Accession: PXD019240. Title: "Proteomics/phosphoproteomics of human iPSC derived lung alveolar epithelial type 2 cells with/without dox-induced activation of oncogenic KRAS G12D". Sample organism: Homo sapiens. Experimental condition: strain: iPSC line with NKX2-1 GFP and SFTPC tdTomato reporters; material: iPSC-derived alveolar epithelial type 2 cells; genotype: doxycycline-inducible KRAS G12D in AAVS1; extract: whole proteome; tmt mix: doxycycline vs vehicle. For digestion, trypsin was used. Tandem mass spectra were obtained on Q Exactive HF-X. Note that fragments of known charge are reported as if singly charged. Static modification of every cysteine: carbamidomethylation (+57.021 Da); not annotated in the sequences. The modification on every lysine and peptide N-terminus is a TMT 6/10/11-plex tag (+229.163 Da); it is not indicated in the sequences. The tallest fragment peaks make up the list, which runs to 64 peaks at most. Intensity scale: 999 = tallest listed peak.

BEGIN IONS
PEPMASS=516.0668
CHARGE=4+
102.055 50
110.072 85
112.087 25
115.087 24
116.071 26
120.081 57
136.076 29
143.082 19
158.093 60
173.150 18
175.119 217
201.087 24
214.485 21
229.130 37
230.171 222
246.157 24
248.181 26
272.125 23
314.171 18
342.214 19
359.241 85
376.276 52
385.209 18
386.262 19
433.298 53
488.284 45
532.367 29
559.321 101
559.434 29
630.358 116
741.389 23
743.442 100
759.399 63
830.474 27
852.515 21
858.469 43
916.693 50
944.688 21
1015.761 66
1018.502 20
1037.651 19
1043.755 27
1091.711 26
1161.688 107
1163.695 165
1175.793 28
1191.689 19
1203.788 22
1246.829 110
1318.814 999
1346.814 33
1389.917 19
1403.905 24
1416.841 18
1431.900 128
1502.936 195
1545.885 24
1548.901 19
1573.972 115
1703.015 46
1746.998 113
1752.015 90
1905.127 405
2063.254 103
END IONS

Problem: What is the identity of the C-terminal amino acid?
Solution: R, that is, arginine.

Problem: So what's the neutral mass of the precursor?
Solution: 2060.238 Da, where the mass equals 4 times (m/z − 1.00728).

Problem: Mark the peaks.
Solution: 175.12 -> y1 | 246.16 -> y2 | 359.24 -> y3 | 488.28 -> y4 | 559.32 -> y5 | 630.36 -> y6 | 743.44 -> y7 | 858.47 -> y8 | 1018.50 -> y9 | 944.69 -> b2 | 1043.76 -> b3 | 1203.79 -> b4 | 1318.81 -> b5 | 1431.90 -> b6 | 1502.94 -> b7 | 1573.97 -> b8 | 1703.02 -> b9 | 158.09 -> y1-NH3 | 229.13 -> y2-NH3 | 342.21 -> y3-NH3 | 559.43 -> a1 | 916.69 -> a2 | 1015.76 -> a3 | 1175.79 -> a4 | 1403.91 -> a6 | 115.09 -> int AA-CO | 143.08 -> int AA | 201.09 -> int AE | 272.13 -> int AAE | 314.17 -> int AEL | 385.21 -> int IAAE | 102.06 -> Imm-E | 112.09 -> Imm-R-NH3 | 230.17 -> cleaved tag

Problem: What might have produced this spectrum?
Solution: KKVCDIAAELAR
Confidence: firm

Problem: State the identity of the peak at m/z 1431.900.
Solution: That peak, m/z 1431.900, is b6: the first 6 residues (KKVCDI), charge 1+.